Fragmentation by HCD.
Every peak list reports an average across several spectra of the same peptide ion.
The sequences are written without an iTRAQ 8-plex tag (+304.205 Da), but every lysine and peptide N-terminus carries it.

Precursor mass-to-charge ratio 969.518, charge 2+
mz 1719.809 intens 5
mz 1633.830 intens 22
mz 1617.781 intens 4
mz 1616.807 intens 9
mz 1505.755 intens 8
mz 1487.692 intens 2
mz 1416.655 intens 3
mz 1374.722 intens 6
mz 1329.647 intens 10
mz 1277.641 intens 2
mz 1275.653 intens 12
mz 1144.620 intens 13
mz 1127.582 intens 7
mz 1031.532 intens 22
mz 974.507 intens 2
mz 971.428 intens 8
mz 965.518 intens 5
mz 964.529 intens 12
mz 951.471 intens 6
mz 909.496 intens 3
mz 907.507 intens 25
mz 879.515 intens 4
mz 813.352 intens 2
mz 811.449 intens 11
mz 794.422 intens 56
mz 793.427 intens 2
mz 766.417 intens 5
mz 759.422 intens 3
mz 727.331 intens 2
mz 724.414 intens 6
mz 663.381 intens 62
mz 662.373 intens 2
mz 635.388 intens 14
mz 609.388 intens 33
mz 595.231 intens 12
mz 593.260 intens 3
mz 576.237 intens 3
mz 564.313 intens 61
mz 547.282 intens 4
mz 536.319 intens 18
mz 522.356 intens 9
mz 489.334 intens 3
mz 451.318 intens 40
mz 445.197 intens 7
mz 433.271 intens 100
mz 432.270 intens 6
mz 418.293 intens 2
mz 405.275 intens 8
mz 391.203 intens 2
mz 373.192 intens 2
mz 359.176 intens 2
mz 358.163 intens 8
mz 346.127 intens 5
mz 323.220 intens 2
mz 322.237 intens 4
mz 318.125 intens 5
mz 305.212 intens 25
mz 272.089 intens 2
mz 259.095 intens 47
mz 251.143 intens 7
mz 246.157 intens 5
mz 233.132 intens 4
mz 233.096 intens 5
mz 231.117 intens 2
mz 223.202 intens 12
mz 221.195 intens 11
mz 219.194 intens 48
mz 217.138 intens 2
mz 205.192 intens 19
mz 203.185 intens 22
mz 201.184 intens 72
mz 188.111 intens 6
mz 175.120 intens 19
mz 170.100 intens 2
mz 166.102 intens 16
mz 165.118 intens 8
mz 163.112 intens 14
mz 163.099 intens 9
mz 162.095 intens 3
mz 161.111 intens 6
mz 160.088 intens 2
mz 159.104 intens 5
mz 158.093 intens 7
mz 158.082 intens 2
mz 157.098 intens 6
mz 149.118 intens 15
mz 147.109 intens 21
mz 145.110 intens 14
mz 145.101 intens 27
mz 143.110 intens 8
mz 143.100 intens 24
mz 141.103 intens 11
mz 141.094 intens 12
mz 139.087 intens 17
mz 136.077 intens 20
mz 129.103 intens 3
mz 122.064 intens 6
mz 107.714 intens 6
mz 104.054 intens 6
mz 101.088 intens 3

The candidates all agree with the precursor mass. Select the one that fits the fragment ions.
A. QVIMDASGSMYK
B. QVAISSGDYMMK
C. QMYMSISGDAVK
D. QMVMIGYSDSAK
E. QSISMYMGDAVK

D. Count of matched b and y ions: 4 for A, 4 for B, 6 for C, 19 for D and 4 for E.

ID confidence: 0.99
Annotation: 433.271 (b1); 663.381 (b3); 564.313 (b2); 794.422 (b4); 451.318 (y1); 609.388 (y3); 907.507 (b5); 305.212 (tag ion); 1031.532 (y7); 136.077 (immonium Y); 536.319 (a2); 635.388 (a3); 1144.620 (y8); 1275.653 (y9); 964.529 (b6); 811.449 (y5); 1329.647 (b9); 522.356 (y2); 405.275 (a1); 1505.755 (y11); 1127.582 (b7); 104.054 (immonium M); 1374.722 (y10); 724.414 (y4); 766.417 (a4); 965.518 (b6 isotope); 547.282 (b2-17); 879.515 (a5); 231.117 (int. MV); 974.507 (y6); 793.427 (y5-18)